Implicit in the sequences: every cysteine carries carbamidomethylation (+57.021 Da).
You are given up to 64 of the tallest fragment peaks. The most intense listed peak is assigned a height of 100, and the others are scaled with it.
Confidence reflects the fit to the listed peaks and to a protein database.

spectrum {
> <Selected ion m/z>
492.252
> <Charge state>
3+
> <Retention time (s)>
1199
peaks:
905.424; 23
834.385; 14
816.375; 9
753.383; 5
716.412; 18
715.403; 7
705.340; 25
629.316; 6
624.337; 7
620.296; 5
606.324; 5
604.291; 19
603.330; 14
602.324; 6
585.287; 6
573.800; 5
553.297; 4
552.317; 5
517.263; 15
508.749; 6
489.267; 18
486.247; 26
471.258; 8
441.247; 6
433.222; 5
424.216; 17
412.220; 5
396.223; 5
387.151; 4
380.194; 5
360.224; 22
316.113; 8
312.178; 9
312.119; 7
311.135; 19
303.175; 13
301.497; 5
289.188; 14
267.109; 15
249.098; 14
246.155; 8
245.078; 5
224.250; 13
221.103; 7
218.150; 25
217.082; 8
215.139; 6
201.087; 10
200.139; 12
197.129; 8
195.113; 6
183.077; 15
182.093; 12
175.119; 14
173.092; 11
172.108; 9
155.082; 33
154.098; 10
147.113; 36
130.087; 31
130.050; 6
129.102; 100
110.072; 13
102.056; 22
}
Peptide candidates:
1. QAEIKAETDEAAAK | very high
Mods: none | Chemical formula: C61H103N17O25 | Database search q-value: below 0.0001 | Stretches of unproven order: Q1-E3
Peak annotations:
m/z 147.113: y(1)
m/z 218.150: y(2)
m/z 289.188: y(3)
m/z 360.224: y(4)
m/z 489.267: y(5)
m/z 604.291: y(6)
m/z 705.340: y(7)
m/z 834.385: y(8)
m/z 905.424: y(9)
m/z 517.263: y(10) 2+
m/z 573.800: y(11) 2+
m/z 129.102: y(1)-H2O
m/z 130.087: y(1)-NH3
m/z 200.139: y(2)-H2O
m/z 471.258: y(5)-H2O
m/z 816.375: y(8)-H2O
m/z 508.749: y(10)-NH3 2+
m/z 629.316: y(12)-H2O 2+
m/z 182.093: b(2)-H2O
m/z 183.077: b(2)-NH3
m/z 311.135: b(3)-H2O
m/z 312.119: b(3)-NH3
m/z 424.216: b(4)-H2O
m/z 552.317: b(5)-H2O
m/z 553.297: b(5)-NH3
m/z 624.337: b(6)-NH3
m/z 312.178: b(6)-H2O 2+
m/z 753.383: b(7)-NH3
m/z 620.296: b(12)-H2O 2+
m/z 172.108: a(2)
m/z 486.247: p-H2O 3+
m/z 173.092: int AE-CO
m/z 201.087: int AE
m/z 217.082: int TD
m/z 245.078: int DE
m/z 316.113: int DEA
m/z 387.151: int DEAA
m/z 102.056: imm(E)

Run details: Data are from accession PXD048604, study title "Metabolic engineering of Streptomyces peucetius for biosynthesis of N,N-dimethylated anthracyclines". Sample organism: Streptomyces peucetius subsp. caesius. Cleavage enzyme: trypsin. Fragmentation: HCD; instrument: Q Exactive HF.